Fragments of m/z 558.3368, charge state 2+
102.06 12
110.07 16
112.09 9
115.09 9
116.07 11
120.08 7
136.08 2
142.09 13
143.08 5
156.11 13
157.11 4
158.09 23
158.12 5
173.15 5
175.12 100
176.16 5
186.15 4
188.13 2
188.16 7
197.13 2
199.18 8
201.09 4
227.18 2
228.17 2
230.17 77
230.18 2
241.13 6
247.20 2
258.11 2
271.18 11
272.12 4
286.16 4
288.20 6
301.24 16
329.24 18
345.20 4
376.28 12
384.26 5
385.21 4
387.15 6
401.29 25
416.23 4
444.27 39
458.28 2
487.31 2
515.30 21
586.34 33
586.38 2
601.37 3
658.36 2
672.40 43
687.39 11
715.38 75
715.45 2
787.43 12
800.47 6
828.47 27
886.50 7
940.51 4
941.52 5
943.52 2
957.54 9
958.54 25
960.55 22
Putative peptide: [TMT6plex]-VDAAELLR
Certainty: 0.99
Alternatives: none in contention
Mods: a TMT 6/10/11-plex tag on the N-terminus; Precursor error: +3.7 ppm; Bonds covered: 7 of 7
Marked peaks: 102.06: immonium E, 112.09: immonium R-NH3, 115.09: int. AA-CO, 143.08: int. AA, 157.11: y1-H2O, 158.09: y1-NH3, 175.12: y1, 199.18: int. LL-CO, 201.09: int. AE, 227.18: int. LL, 230.17: intact tag, 258.11: int. DAA, 271.18: y2-NH3, 272.12: int. AAE, 288.20: y2, 301.24: a1, 329.24: b1, 384.26: y3-NH3, 385.21: int. AAEL, 387.15: int. DAAE, 401.29: y3, 444.27: b2, 487.31: a3, 515.30: b3, 586.34: b4, 601.37: y5, 672.40: y6, 687.39: a5, 715.38: b5, 787.43: y7, 800.47: a6, 828.47: b6

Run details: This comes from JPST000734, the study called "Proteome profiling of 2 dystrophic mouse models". The sample under study is from Mus musculus. Sample details: strain: C57BL/6 background; material: tibialis anterior muscle; health: mixed: healthy and Duchenne muscular dystrophy models; time: 16 weeks of age; multiplexed genotypes: wild type, mdx, mdx52 (3 mice each); fraction: IEF fraction 34. Proteolysis was carried out with trypsin. Measured on Q Exactive (HCD).